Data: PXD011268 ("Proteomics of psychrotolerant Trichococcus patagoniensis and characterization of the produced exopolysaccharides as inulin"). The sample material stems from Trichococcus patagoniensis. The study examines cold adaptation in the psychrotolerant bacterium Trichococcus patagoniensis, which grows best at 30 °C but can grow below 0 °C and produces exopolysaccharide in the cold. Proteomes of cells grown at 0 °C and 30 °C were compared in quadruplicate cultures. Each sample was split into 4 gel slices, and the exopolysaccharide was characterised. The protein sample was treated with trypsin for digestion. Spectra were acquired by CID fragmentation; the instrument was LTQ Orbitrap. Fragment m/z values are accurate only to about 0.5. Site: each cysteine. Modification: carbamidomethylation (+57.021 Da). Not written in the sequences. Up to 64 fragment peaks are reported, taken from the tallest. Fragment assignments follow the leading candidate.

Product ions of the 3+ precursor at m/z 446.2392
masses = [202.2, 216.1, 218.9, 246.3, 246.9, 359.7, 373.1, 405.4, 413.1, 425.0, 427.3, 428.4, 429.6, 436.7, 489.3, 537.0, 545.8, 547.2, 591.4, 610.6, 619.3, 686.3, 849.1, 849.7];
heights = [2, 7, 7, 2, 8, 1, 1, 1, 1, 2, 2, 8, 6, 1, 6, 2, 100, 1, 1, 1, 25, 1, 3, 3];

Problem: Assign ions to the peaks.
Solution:
849.1,y7
489.3,y8(2+)
545.8,y9(2+)
619.3,y10(2+)
246.9,b2
218.9,a2

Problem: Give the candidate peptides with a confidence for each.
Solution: VFLKYGPNNER
Estimated confidence: near certain
Next best: n/a

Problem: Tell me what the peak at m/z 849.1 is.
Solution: m/z 849.1 represents y7, namely the last 7 residues (YGPNNER), charge 1+.